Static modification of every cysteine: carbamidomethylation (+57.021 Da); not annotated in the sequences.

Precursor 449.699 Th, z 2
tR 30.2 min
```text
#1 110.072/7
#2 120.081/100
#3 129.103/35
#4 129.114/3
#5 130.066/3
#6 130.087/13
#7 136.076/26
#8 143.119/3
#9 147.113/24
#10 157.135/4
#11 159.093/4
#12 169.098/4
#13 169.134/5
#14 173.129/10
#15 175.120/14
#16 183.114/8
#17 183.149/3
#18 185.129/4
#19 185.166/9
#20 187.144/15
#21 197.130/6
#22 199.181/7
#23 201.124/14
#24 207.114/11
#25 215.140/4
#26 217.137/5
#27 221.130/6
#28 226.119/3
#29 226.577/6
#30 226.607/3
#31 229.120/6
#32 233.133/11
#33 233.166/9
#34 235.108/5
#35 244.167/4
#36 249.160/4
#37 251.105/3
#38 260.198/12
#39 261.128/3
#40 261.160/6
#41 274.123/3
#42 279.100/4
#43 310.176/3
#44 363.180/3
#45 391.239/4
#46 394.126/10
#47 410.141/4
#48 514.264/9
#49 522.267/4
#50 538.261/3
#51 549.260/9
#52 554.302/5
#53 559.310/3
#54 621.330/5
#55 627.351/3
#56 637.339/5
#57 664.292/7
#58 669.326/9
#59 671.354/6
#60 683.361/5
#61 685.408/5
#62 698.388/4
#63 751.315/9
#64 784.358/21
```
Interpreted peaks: 120.08 (immonium F) | 129.11 (immonium R) | 159.09 (immonium W) | 175.12 (y1) | 207.11 (a2) | 235.11 (b2) | 363.18 (y3) | 549.26 (y4) | 664.29 (y5) | 751.32 (y6)
ID: FSDWGMR, probability 95%
Mods: none; Elemental formula: C40H55N11O11S; Share of listed intensity explained: 29%; Cleavages seen: 5 of 6; Precursor neutral mass: 897.383 Da

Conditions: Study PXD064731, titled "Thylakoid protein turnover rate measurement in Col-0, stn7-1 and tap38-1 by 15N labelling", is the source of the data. Sample from Arabidopsis thaliana. The sample: strain: Col-0; genotype: wild type; treatment: 15N metabolic labelling. The peptides come from proteins digested with trypsin. Fragment spectra were generated by HCD and measured on Orbitrap Exploris 240.